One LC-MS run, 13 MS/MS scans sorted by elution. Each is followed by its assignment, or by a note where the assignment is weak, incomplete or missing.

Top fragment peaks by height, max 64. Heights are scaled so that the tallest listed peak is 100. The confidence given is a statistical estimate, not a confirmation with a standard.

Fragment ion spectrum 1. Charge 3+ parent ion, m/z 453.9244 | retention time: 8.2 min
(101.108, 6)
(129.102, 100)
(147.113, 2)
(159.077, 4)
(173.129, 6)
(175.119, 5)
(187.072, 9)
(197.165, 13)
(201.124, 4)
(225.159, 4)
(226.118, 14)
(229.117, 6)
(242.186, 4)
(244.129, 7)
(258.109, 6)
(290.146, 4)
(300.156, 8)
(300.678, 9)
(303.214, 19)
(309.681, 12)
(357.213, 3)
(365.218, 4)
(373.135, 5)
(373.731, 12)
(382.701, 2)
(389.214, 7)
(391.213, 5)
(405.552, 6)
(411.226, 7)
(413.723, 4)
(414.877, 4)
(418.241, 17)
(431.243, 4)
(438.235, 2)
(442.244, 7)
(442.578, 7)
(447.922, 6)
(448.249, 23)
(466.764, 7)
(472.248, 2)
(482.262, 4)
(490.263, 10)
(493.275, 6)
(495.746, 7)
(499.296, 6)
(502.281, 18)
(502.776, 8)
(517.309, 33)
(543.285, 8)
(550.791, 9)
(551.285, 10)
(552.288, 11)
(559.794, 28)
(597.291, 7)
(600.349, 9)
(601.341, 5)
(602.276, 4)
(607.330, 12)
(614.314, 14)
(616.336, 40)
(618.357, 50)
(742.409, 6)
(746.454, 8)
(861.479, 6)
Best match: none found

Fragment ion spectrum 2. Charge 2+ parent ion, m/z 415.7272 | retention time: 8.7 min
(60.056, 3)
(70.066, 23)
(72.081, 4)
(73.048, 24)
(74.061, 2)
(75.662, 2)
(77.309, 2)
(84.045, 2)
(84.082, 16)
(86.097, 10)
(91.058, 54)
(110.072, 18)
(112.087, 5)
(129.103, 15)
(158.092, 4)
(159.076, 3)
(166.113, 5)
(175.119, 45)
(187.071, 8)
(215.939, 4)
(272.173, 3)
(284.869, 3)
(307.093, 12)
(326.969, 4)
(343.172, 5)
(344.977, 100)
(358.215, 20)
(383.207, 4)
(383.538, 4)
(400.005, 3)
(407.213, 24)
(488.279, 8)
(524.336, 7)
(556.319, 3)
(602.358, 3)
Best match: no peptide assigned

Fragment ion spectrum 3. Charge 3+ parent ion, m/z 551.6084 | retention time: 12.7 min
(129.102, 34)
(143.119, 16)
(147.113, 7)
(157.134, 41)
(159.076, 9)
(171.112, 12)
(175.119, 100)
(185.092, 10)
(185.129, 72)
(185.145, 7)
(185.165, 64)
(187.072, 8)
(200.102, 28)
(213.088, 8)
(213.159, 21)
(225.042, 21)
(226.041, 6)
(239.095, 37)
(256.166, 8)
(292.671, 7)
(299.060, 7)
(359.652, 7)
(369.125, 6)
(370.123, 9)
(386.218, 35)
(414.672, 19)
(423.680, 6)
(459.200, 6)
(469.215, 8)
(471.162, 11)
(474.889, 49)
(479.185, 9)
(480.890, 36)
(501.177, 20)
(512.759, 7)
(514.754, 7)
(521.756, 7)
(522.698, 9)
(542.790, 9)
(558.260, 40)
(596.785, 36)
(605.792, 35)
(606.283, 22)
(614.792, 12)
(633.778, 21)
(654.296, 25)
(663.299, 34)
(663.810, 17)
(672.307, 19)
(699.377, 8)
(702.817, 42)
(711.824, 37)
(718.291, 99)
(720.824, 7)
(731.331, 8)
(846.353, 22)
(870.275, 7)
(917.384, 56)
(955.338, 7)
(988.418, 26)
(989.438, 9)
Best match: IVPDGEGNPGDRRDR - 50%
Peak labels: 175.119 = y1 +R; 521.756 = y9++; 614.792 = y11++ +GE; 672.307 = y12++ +D; 720.824 = y13++ +P; 480.890 = y13+++; 213.159 = b2 +IV; 292.671 = y4-H2O++; 699.377 = y5-H2O; 512.759 = y9-H2O++; 605.792 = y11-H2O++; 606.283 = y11-NH3++; 663.299 = y12-H2O++; 711.824 = y13-H2O++; 731.331 = b14-NH3++; 185.165 = a2
Probably mixed in: IAAQC(cam)GDGGPR, 2+, precursor 551.26. Ions: 185.129 = b2; 256.166 = b3; 558.260 = y6; 718.291 = y7; 846.353 = y8; 917.384 = y9; 988.418 = y10

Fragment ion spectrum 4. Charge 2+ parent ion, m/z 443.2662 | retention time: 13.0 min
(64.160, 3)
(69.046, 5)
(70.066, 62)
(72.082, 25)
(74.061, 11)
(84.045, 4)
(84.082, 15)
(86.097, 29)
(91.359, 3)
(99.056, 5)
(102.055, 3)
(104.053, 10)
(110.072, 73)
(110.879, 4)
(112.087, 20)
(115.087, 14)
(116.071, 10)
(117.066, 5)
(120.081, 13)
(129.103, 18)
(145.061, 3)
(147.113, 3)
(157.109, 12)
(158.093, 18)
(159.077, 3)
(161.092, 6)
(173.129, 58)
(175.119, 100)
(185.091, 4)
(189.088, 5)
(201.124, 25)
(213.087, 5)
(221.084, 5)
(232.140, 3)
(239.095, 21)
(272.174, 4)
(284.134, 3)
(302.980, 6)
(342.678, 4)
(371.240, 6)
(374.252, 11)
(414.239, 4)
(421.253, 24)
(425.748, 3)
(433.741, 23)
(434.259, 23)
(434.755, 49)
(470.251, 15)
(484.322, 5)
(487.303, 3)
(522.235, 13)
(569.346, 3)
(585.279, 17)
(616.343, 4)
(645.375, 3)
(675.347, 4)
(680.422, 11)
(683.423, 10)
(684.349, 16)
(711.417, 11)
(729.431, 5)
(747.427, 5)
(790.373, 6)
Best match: RLEAVAAR - 80%
Peak labels: 175.119 = y1 +R; 487.303 = y5; 616.343 = y6 +E; 729.431 = y7 +L; 569.346 = b5; 711.417 = b7 +AA; 157.109 = y1-H2O; 158.093 = y1-NH3; 371.240 = a3; 683.423 = a7; 434.259 = parent-H2O++; 434.755 = parent-NH3++; 72.082 = immonium V; 84.045 = immonium E-H2O; 86.097 = immonium L/I; 102.055 = immonium E; 112.087 = immonium R-NH3

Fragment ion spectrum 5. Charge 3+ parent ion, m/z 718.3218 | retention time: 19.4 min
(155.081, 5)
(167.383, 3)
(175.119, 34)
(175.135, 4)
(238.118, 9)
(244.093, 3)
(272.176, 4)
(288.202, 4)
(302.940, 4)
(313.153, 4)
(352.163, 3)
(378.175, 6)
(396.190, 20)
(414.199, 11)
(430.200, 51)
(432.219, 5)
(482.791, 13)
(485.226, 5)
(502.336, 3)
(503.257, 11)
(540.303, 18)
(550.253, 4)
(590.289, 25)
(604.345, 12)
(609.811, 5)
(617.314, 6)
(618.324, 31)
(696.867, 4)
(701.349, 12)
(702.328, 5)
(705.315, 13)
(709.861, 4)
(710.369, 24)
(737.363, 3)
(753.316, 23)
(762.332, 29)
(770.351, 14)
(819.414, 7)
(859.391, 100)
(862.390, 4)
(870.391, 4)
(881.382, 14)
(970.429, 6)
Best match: unidentified

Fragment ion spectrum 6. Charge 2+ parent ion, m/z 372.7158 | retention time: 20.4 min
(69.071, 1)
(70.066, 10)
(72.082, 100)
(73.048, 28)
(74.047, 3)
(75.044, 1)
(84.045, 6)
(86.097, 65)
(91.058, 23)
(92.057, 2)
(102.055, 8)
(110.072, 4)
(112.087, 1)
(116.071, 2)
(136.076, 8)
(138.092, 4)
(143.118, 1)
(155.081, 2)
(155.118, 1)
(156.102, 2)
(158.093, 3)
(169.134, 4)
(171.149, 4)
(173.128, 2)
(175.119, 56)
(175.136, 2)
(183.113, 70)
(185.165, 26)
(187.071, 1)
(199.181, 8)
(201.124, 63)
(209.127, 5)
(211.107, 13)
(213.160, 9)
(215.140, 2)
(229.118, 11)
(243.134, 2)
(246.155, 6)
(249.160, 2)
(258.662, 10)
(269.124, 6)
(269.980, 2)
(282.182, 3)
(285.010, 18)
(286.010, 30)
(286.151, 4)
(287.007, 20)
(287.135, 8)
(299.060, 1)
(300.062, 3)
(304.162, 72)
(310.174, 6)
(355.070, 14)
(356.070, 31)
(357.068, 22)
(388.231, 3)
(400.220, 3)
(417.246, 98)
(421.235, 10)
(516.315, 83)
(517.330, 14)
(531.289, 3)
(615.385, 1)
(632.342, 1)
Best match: not identified

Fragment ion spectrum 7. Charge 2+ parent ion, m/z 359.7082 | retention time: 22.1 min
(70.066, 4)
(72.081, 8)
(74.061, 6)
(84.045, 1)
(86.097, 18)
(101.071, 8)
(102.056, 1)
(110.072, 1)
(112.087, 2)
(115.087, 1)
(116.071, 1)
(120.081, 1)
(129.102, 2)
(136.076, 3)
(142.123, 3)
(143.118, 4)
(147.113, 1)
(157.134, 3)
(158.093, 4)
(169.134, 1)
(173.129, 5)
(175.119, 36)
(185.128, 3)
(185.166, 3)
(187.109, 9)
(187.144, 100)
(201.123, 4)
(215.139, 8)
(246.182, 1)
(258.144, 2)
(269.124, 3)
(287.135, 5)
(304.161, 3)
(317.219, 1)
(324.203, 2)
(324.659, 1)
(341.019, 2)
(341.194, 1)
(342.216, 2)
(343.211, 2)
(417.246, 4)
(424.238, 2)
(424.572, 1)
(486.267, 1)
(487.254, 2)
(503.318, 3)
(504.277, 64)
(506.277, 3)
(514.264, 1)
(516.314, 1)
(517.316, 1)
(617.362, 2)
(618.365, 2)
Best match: TASAAVAK - 25%
Peak labels: 147.113 = y1 +K; 317.219 = y3 +VA; 617.362 = y7; 129.102 = y1-H2O; 201.123 = y2-NH3; 74.061 = a1; 72.081 = immonium V

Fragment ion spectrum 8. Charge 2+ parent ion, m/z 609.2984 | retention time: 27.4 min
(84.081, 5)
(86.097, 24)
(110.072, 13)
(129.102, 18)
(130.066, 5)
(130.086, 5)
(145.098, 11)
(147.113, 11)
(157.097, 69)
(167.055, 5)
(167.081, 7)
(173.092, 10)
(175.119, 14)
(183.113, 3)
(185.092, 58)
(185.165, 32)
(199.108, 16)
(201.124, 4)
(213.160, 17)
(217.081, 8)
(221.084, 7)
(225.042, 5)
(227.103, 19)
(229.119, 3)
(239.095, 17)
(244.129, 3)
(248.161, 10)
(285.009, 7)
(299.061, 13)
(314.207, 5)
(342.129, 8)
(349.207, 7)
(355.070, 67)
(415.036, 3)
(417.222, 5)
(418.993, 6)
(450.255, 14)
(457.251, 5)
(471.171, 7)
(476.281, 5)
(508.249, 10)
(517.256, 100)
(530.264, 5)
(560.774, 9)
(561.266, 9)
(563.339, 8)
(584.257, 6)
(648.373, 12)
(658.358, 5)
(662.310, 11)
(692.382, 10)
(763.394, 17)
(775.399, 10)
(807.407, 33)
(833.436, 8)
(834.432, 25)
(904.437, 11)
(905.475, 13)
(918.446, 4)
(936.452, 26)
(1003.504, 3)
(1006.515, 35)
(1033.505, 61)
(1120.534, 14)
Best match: unassigned
Some peaks fit a peptide that may have been co-isolated: LVTAADTATVTR, 2+, precursor 609.84. Ions: 175.119 = y1; 213.160 = b2; 314.207 = b3; 476.281 = y4; 763.394 = y7; 834.432 = y8; 905.475 = y9; 1006.515 = y10

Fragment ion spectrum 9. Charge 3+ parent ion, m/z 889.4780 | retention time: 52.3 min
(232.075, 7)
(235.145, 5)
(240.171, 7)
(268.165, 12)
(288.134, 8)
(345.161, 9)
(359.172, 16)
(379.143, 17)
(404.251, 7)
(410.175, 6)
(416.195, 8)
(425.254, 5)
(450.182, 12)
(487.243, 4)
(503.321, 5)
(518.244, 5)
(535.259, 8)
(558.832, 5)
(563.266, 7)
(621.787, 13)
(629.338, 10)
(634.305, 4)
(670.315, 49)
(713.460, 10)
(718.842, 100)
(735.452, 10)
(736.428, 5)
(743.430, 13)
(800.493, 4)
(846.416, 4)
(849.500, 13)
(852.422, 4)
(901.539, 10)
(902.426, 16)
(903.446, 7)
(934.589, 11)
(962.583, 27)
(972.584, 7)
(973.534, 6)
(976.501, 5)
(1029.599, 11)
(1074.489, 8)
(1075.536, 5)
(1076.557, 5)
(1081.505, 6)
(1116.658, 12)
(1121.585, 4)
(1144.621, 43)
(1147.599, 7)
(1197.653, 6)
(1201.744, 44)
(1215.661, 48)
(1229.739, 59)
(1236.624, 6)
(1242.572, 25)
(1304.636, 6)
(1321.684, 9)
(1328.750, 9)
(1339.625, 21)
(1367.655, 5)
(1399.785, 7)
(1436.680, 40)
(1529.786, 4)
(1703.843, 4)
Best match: no peptide assigned
Some peaks fit a peptide that may have been co-isolated: AFC(cam)ALADGATSPIVSGIK, 2+, precursor 889.46. Ions: 379.143 = b3; 404.251 = y4; 450.182 = b4; 503.321 = y5; 563.266 = b5; 634.305 = b6; 713.460 = y7; 800.493 = y8; 901.539 = y9; 1029.599 = y11; 1144.621 = y12; 1215.661 = y13; 1328.750 = y14; 1399.785 = y15

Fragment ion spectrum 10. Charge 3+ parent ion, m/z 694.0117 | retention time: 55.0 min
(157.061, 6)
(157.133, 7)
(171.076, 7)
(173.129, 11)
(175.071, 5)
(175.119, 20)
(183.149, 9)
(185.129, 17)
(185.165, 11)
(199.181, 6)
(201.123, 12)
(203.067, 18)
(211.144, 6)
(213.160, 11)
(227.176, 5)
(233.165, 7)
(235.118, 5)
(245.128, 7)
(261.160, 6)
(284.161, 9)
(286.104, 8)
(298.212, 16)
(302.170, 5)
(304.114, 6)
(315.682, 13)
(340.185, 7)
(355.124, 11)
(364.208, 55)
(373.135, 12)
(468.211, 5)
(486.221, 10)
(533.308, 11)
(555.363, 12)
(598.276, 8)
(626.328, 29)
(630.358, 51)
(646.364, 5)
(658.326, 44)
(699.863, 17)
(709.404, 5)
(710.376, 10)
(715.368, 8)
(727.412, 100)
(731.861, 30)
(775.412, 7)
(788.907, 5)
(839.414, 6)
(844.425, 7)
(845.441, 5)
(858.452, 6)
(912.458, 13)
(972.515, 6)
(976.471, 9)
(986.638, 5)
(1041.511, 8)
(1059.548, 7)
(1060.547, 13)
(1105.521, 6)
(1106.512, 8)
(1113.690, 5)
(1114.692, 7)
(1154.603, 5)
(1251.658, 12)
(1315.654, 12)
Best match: no peptide assigned

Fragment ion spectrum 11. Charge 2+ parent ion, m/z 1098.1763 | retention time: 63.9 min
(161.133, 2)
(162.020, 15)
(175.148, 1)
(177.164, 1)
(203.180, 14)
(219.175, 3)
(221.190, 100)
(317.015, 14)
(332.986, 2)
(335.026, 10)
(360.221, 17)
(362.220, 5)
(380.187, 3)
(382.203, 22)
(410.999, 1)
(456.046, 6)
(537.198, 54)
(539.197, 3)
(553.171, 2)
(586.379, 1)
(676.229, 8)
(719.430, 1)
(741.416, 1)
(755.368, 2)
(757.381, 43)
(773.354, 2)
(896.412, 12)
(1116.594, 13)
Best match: no confident match

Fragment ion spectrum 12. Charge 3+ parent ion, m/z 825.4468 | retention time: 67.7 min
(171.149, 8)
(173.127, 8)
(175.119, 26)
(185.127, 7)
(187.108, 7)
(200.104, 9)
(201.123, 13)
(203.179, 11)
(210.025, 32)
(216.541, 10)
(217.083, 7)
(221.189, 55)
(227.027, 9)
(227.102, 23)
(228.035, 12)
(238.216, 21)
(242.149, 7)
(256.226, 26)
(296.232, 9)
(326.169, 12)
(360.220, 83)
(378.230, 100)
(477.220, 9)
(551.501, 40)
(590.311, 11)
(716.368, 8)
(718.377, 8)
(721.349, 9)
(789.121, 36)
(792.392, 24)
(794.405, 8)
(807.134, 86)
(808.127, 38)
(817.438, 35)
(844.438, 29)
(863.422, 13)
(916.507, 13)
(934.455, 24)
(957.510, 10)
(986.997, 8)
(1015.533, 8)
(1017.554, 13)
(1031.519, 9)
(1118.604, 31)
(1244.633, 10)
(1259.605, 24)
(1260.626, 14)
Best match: RMVESLQISAQLTTVVEVDVTR - 90%
Modifications: none; Explained intensity: 17%; Bonds covered: 9 of 21
Peak labels: 175.119 = y1 +R; 718.377 = y6; 817.438 = y7 +V; 916.507 = y8 +V; 1017.554 = y9 +T; 1118.604 = y10 +T; 716.368 = b6; 844.438 = b7 +Q; 957.510 = b8 +I

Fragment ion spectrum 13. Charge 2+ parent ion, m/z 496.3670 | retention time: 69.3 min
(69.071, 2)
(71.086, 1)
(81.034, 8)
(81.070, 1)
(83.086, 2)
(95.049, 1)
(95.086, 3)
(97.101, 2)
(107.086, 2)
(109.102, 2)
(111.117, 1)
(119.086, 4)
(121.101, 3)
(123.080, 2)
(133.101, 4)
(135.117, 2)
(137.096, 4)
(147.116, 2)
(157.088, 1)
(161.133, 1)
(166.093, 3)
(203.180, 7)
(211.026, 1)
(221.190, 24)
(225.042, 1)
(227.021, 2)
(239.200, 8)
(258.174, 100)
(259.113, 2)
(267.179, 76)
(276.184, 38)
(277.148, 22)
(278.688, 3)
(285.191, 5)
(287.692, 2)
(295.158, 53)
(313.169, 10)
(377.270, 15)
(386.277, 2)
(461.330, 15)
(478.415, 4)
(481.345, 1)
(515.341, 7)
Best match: none found

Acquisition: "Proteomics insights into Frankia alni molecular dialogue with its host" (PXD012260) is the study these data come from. Organism: Frankia alni ACN14a. Conditions of this sample: strain: ACN14a. Proteolysis was carried out with trypsin. Instrument for these spectra: Q Exactive.